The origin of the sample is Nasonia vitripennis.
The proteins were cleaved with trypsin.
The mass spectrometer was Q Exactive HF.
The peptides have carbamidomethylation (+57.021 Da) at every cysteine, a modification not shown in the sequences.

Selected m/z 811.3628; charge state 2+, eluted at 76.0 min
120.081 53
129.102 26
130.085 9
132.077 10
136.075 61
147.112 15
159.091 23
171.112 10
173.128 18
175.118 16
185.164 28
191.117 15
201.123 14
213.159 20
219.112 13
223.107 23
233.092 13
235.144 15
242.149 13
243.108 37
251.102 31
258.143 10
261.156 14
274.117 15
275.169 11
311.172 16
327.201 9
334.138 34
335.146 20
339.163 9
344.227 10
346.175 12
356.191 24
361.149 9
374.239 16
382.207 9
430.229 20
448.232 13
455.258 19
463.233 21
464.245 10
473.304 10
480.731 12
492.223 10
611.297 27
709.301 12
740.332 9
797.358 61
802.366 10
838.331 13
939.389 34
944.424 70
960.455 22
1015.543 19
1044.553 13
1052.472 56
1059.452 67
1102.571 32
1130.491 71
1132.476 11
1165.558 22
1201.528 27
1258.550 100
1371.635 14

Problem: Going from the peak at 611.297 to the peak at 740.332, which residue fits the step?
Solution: That is a gap of 129.035, so it matches glutamate (E) (residue mass 129.043).

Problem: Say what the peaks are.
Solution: 120.081: Imm-F; 136.075: Imm-Y; 171.112: int(IG); 173.128: int(SI-CO); 175.118: y1; 201.123: int(SI); 223.107: a2; 233.092: b2-H2O; 242.149: int(IGA); 251.102: b2; 258.143: int(SIG); 334.138: int(ADF); 335.146: y2; 346.175: b3-H2O; 448.232: y3; 611.297: y4; 740.332: y5; 797.358: y6; 802.366: p-H2O^2+; 944.424: y7; 1059.452: y8; 1130.491: y9; 1201.528: y10; 1258.550: y11; 1371.635: y12

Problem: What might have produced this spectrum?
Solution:
1) YSIGAADFGEYICR: very likely, 90%
Likely also present: VINQILTEMDGMGAK/2 at m/z 810.41, with 147.112: y1; 213.159: b2; 275.169: y3; 327.201: b3; 455.258: b4; 463.233: y5; 709.301: y7; 939.389: y9; 1052.472: y10; 1165.558: y11